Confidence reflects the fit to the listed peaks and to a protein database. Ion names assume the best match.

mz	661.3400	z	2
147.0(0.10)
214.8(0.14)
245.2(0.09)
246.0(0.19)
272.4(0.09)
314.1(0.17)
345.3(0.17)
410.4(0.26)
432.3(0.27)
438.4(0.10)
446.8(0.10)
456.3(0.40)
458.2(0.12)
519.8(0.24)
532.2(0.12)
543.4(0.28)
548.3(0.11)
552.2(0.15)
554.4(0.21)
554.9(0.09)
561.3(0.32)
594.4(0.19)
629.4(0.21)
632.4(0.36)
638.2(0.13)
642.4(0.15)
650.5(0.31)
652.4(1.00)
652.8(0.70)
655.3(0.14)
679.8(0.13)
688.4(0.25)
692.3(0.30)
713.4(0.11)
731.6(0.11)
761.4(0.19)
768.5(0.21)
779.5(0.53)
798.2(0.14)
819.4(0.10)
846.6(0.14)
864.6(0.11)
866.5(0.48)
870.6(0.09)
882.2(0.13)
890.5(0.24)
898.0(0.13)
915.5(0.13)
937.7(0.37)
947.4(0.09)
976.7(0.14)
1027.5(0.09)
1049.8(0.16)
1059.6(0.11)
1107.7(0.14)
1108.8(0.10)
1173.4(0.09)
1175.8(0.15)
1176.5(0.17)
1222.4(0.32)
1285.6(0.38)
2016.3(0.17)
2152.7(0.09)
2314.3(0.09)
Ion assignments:
mz,ion
147.0,y1
246.0,y2
345.3,y3
432.3,y4
561.3,y5
692.3,y6
779.5,y7
866.5,y8
937.7,y9
1107.7,y11
554.4,y11^2
314.1,b3
456.3,b5
543.4,b6
761.4,b8
890.5,b9
1175.8,b12
438.4,b5-H2O
652.4,p-H2O^2
1108.8,y11 M+1
Ranking:
1) TLVAASSMESVVK [secure]
Molecular formula: C56H100N14O20S | Monoisotopic mass: 1320.6959 Da | Precursor mass error: -23.0 ppm | Intensity explained: 44% | Bond coverage: 11 of 12 | Taxon: Desulfonema magnum | Measured neutral mass: 1320.665 Da | Residues the ladder does not order: T1-L2

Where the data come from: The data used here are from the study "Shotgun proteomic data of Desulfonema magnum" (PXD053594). The sample originates from Desulfonema magnum str. Montpellier. Conditions of this sample: material: cells; medium: succinate; extract: whole-cell lysate, in-solution tryptic digest (shotgun). Enzyme: trypsin. The data come from Bruker Daltonics amaZon series. Fragment tolerance: 0.5 m/z.